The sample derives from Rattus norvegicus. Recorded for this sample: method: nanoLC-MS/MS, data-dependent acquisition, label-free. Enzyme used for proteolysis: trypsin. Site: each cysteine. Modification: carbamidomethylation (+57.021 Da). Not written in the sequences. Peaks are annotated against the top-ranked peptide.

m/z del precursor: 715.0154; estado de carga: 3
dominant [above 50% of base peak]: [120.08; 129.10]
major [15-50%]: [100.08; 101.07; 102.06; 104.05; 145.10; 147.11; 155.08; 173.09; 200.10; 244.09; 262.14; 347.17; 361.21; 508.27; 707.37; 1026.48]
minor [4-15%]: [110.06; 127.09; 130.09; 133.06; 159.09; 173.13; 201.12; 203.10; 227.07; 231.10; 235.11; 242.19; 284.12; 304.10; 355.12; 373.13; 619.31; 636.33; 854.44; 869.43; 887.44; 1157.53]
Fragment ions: 101.07 -> Imm-Q, 102.06 -> Imm-E, 104.05 -> Imm-M, 120.08 -> Imm-F, 129.10 -> y(1)-H2O, 130.09 -> y(1)-NH3, 145.10 -> a(2), 147.11 -> y(1), 155.08 -> b(2)-H2O, 173.09 -> b(2), 173.13 -> int. TV-CO, 200.10 -> int. AQ, 201.12 -> int. TV, 203.10 -> int. TE-CO, 231.10 -> int. TE, 242.19 -> int. LK, 244.09 -> int. DQ, 262.14 -> y(2), 284.12 -> b(3)-H2O, 304.10 -> int. MGD, 347.17 -> int. FAQ, 355.12 -> int. EDQ-H2O, 361.21 -> y(3), 373.13 -> int. EDQ, 508.27 -> y(4), 619.31 -> y(5)-NH3, 636.33 -> y(5), 707.37 -> y(6), 854.44 -> y(7), 869.43 -> b(8)-H2O, 887.44 -> b(8), 1026.48 -> y(9), 1157.53 -> y(10)
Candidate: ATEDQLKTVMGDFAQFVDK (prob. 0.99)
Error: -2.8 ppm
Explained intensity: 88%
Protein match: Albumin (Alb, P02770)
Location: 563-581
Species: Rattus norvegicus
Residues whose order the peaks leave open: A1-T2, E3-T8, G11-D12